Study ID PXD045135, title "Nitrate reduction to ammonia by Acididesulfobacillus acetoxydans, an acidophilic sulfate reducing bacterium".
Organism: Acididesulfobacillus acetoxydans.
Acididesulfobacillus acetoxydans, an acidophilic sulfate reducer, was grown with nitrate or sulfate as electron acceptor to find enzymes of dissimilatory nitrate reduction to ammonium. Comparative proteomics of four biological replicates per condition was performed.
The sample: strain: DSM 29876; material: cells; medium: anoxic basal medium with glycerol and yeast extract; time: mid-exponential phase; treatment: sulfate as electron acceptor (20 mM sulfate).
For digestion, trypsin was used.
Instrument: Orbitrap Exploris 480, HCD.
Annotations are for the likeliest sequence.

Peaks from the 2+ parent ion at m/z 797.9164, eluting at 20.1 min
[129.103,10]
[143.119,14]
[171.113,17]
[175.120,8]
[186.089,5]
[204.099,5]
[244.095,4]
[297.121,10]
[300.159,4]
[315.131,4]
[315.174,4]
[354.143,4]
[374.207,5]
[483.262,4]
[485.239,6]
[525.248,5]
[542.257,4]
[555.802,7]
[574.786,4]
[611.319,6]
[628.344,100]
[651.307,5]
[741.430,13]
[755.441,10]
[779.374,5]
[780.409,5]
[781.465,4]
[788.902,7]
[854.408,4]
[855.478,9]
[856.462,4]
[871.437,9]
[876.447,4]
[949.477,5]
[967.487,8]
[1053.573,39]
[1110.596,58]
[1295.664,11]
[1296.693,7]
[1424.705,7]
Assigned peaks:
143.119,a2+
171.113,b2+
175.120,y1+
186.089,internal GQ
297.121,internal EGQ-H2O
300.159,b3+
315.131,internal EGQ
485.239,b5+
542.257,b6+
555.802,y10++
611.319,y5-NH3+
628.344,y5+
741.430,y6+
788.902,prec-H2O++
854.408,b9+
855.478,y7+
949.477,b10-H2O+
967.487,b10+
1053.573,y9+
1110.596,y10+
1295.664,y12+
1424.705,y13+
Call: AVEGQGPTNIPNLER
Conf.: secure
PTMs: none
Chemical formula: C67H111N21O24
Calculated monoisotopic mass: 1593.8111 Da
Share of listed intensity explained: 78%
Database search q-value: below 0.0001
Protein: D-lysine 5,6-aminomutase alpha subunit (DEACI_2074, A0A8S0W384)
Protein positions: 544-558
Protein's organism: Acididesulfobacillus acetoxydans
Precursor neutral mass: 1593.818 Da
Residues whose order the peaks leave open: A1-V2, G4-Q5, P7-T8, P11-E14